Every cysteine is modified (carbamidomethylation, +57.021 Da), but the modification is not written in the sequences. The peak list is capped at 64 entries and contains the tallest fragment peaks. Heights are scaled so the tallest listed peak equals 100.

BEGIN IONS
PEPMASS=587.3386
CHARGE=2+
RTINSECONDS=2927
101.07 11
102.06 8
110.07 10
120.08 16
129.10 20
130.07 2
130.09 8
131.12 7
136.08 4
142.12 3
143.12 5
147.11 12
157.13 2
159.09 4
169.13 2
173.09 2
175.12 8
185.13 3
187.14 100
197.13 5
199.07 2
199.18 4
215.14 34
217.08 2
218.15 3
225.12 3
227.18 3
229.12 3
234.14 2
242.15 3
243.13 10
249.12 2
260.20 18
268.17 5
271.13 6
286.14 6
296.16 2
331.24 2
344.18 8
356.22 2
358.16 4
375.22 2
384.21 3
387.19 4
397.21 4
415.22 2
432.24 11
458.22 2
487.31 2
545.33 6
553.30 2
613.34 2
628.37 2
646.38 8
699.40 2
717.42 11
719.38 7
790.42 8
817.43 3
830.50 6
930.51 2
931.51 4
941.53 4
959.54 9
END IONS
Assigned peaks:
m/z 102.06: immonium E
m/z 129.10: y1-H2O
m/z 130.09: y1-NH3
m/z 147.11: y1
m/z 157.13: int. LA-CO
m/z 173.09: int. AT
m/z 185.13: int. LA
m/z 187.14: a2
m/z 197.13: b2-H2O
m/z 215.14: b2
m/z 225.12: int. LE-H2O
m/z 229.12: int. DL
m/z 243.13: int. LE
m/z 260.20: y2
m/z 286.14: int. LGD
m/z 344.18: b3
m/z 356.22: int. LEL
m/z 375.22: y3
m/z 387.19: int. TLGD
m/z 415.22: y4-NH3
m/z 432.24: y4
m/z 545.33: y5
m/z 628.37: y6-H2O
m/z 646.38: y6
m/z 699.40: y7-H2O
m/z 717.42: y7
m/z 830.50: y8
m/z 941.53: y9-H2O
m/z 959.54: y9
Top hit: TLELATLGDLK (confident, 99%)
Calculated mass: 1172.6653 Da | Mass error: -2.2 ppm | Matched intensity: 67% | Protein: Coatomer subunit beta (COPB1, P53618) | Observed mass: 1172.663 Da | Residues the ladder does not order: T1-L2

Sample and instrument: The biological material was derived from Homo sapiens. Sample conditions: clinical group: histologically normal; time: adult; material: B cells; extract: basic reversed-phase peptide fractionation; method: basic reversed-phase fractionation, LTQ Orbitrap Velos; fraction: 23. Precursors were fragmented using HCD.